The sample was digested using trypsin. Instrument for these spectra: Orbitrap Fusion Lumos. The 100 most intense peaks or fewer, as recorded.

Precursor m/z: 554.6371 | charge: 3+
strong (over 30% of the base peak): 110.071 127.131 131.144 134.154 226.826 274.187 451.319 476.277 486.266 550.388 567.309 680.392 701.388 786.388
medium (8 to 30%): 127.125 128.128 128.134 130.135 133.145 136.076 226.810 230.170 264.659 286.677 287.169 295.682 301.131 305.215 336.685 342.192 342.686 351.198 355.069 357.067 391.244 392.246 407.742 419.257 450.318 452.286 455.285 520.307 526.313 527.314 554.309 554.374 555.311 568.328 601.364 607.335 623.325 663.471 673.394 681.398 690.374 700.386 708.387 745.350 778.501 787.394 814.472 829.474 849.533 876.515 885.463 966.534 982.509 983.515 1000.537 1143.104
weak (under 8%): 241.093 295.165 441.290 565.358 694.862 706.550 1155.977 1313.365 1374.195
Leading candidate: [+304.2071]-FDIPVYHPDVR (confidence 0.99)
Modifications: a TMTpro tag on the N-terminus | Calculated monoisotopic mass: 1660.8898 Da | Precursor mass error: -0.2 ppm | Bond coverage: 8 of 10 | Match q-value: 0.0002 | Precursor neutral mass: 1660.889 Da | Residues the ladder does not order: P8-D9, V10-R11
Marked peaks:
110.071  H immonium
127.125  reporter
127.131  reporter
128.128  reporter
128.134  reporter
130.135  reporter
131.144  reporter
133.145  reporter
134.154  reporter
136.076  Y immonium
274.187  y2
305.215  intact tag
452.286  b1
486.266  y4
567.309  b2
623.325  y5
680.392  b3
681.398  b3+i
694.862  b9²⁺
786.388  y6
787.394  y6+i
876.515  b5
885.463  y7
982.509  y8
983.515  y8+i
Likely interfering peptide: [+304.2071]-NGPQLADLVK[+304.2071] (3+), giving y1 451.319, b2 476.277, y2 550.388, y3 663.471, b4 701.388, y4 778.501, b5 814.472, y5 849.533, b7 1000.537